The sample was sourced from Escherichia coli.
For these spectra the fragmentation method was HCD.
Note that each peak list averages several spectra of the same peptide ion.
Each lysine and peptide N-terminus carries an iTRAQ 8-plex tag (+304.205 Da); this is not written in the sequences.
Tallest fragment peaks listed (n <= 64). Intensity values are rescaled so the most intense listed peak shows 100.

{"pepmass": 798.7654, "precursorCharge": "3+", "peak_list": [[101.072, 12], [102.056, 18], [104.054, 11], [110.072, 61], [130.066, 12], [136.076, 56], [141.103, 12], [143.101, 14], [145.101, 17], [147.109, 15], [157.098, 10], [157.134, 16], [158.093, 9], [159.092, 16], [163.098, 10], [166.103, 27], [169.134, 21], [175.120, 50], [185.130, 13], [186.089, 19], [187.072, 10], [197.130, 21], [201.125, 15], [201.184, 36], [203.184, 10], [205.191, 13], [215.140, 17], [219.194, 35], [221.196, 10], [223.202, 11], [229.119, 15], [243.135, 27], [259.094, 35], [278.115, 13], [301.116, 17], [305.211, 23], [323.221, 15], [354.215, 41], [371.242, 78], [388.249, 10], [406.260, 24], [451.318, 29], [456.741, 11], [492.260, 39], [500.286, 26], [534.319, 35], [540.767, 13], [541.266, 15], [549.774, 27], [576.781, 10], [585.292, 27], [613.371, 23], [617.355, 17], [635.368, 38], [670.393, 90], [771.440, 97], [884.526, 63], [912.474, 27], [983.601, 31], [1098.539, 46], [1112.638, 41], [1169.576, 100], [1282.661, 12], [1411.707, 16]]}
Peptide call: TQTYNADAIEVLTGLEPVR
Confidence: 99%
Other candidates: none found
Elemental formula: C98[13C]7H172N27[15N]O35
Bonds covered: 15 of 18
Protein's organism: Escherichia coli
Residues whose order the peaks leave open: Y4-N5, A6-D7, P17-V18
Explained peaks: immonium Q 101.072, immonium E 102.056, immonium Y 136.076, internal AI-28 157.134, y1-17 158.093, internal PV-28 169.134, y1 175.120, internal AI 185.130, internal NA 186.089, internal AD 187.072, internal PV 197.130, internal EV-28 201.125, internal LT 215.140, internal EV 229.119, internal IE 243.135, internal YN 278.115, internal NAD 301.116, cleaved tag 305.211, y3-17 354.215, y3 371.242, b1 406.260, y4 500.286, b2 534.319, y5 613.371, b3-18 617.355, b3 635.368, y6 670.393, y7 771.440, y8 884.526, b5 912.474, y9 983.601, b7 1098.539, y10 1112.638, b8 1169.576, b9 1282.661, b10 1411.707